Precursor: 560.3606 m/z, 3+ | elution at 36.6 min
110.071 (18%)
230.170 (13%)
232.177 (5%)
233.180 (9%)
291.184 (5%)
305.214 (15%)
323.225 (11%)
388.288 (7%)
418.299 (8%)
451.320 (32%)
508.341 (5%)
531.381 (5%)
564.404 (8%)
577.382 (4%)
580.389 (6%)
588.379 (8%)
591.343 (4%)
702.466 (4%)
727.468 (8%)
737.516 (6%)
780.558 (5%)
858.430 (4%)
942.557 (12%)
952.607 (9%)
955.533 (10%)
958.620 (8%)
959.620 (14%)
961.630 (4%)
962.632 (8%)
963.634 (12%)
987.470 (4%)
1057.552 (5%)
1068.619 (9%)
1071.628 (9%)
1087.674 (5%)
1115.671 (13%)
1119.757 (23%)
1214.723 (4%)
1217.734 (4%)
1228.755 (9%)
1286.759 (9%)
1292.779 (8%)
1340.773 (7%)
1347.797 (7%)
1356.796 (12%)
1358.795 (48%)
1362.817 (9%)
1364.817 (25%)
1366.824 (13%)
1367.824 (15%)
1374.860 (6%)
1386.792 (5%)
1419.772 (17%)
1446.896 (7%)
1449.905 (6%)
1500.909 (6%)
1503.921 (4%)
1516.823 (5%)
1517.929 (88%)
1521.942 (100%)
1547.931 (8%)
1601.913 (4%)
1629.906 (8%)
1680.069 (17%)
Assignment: [+304.2071]-K[+304.2071]SSFGIK[+304.2071]
Est. probability: 0.75
Ions assigned: 451.320 = y1 +K[+304.2071]; 564.404 = y2 +I; 942.557 = y6; 737.516 = b1 +[+304.2071]-K[+304.2071]; 1115.671 = b5; 1228.755 = b6 +I; 1087.674 = a5; 305.214 = cleaved tag

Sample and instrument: The sample was taken from Rattus norvegicus. Experimental condition: material: hippocampus; time: aged (70 weeks old at start); tmt mix: ethanol gavage and water gavage rats; fraction: 19. Proteins were proteolysed with trypsin. The experiment used Q Exactive HF as its mass spectrometer.